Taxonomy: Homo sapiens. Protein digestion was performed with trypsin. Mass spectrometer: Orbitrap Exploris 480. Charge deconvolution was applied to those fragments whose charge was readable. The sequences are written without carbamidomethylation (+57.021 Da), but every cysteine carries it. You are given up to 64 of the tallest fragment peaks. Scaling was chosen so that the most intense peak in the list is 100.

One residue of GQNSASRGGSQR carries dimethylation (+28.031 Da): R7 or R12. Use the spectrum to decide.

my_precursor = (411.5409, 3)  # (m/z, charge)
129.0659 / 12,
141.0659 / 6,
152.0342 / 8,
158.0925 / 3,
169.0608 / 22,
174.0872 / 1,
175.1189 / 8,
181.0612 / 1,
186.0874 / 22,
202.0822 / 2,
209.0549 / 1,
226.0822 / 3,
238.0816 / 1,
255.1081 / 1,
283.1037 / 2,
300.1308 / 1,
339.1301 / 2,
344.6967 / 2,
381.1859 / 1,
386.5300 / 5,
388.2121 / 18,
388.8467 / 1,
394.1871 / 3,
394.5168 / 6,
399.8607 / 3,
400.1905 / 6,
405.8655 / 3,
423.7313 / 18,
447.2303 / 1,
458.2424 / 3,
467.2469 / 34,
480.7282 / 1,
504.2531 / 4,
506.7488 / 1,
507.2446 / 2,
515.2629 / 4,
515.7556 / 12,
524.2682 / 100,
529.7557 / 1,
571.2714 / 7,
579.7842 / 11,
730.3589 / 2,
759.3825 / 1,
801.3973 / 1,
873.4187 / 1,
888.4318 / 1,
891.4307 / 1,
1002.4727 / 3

The site is R7, and the peptide is written GQNSASR(me2)GGSQR. What is seen for y_1 at 175.1189, y_5 at 504.2531 and b_11++ at 529.7557 fits R7 and does not fit R12.

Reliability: fairly confident
Peak assignments: y_10++ at 524.27, y_9++ at 467.25, b_2 at 186.09, b_2-NH3 at 169.06, y_7++ at 388.21, y_8++ at 423.73, y_10-NH3++ at 515.76, y_11-NH3++ at 579.78, y_1 at 175.12, y_10-H2O++ at 515.26, y_5 at 504.25, prec-NH3+++ at 405.87, a_2 at 158.09, y_9-H2O++ at 458.24, internal-NS at 202.08, y_6++ at 344.70, b_3-NH3 at 283.10, b_11++ at 529.76, y_4 at 447.23, internal-NS-CO at 174.09, b_3 at 300.13